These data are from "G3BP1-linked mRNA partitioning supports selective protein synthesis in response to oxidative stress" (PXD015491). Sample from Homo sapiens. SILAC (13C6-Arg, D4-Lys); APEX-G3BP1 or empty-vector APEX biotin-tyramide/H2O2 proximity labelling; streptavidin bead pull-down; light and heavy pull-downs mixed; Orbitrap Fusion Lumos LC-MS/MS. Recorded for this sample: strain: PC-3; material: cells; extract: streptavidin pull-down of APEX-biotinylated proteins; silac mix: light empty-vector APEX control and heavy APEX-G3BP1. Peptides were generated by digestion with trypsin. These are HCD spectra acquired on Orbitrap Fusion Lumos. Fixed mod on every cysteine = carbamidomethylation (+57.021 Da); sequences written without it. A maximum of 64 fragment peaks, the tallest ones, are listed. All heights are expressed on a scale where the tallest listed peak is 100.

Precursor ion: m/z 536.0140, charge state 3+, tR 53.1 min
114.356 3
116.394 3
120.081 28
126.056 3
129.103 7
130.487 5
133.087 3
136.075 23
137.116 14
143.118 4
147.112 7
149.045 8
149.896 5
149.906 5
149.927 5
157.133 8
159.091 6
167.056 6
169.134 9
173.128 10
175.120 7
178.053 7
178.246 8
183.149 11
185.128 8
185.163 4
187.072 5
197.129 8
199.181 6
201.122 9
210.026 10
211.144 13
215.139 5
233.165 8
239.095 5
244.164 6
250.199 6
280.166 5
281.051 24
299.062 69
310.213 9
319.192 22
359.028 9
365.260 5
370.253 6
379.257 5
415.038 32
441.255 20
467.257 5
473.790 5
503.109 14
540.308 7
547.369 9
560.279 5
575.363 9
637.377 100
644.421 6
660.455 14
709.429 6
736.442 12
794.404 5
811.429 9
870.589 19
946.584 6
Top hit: LK[+8.0142]LPSIPLVPVSAQK[+8.0142] (prob. 99%)
Elemental formula: C63[13C]12H132N14[15N]4O19; Precursor mass error: +0.1 ppm; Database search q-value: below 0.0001
Assigned peaks:
137.116: y1-H2O
250.199: b2
310.213: internal PLV
319.192: y6 2+
370.253: b7-H2O 2+
379.257: b7 2+
441.255: y4
473.790: y9 2+
547.369: b5
637.377: y6
660.455: b6
736.442: y7
870.589: b8
946.584: y9